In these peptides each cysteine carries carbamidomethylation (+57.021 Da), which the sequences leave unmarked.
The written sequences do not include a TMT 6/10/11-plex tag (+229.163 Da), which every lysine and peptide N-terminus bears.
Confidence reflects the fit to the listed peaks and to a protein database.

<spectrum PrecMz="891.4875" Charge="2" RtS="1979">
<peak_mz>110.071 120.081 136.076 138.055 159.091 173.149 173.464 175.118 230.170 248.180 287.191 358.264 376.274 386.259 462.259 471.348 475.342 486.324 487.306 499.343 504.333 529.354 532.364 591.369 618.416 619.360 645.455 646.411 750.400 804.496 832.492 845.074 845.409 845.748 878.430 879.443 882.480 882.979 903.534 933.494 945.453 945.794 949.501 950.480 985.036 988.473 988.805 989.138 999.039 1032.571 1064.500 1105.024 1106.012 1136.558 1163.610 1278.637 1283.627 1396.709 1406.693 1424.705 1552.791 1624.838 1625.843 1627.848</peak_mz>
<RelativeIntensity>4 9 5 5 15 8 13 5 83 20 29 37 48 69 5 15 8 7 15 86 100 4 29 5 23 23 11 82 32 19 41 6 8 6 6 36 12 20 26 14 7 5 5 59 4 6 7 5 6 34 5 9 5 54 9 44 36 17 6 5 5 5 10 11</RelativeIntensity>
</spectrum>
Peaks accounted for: y1 = 376.274, y2 = 504.333, y3 = 619.360, y4 = 750.400, y5 = 879.443, y6 = 950.480, y7 = 1136.558, y8 = 1283.627, y9 = 1396.709, b1 = 287.191, b2 = 386.259, b3 = 499.343, b4 = 646.411, b5 = 832.492, b6 = 903.534, b7 = 1032.571, b8 = 1163.610, b9 = 1278.637, b10 = 1406.693, y2-H2O = 486.324, y2-NH3 = 487.306, a2 = 358.264, a3 = 471.348, a4 = 618.416, a5 = 804.496, parent-H2O^2+ = 882.480, parent-NH3^2+ = 882.979, Imm-F = 120.081, Imm-W = 159.091, cleaved tag = 230.170
First choice: GVLFWAEMDQK - 0.99
Calculated mass: 1780.9588 Da | Matched intensity: 81% | Bond coverage: 10 of 10 | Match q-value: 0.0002 | Protein's organism: Chaetomium thermophilum | Measured neutral mass: 1780.960 Da | Order not shown by the fragments: none

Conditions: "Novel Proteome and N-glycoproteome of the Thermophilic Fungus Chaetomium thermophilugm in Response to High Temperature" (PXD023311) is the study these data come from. Species of origin: Thermochaetoides thermophila. Conditions of this sample: strain: CGMCC 3.17990; material: mycelium; medium: CCM medium; time: 3 days growth; temperature: 30, 50 and 55 °C mixed in one TMT set; fraction: 9. The protein sample was treated with trypsin for digestion. Peptides were fragmented with HCD and the spectra were recorded on Q Exactive Plus.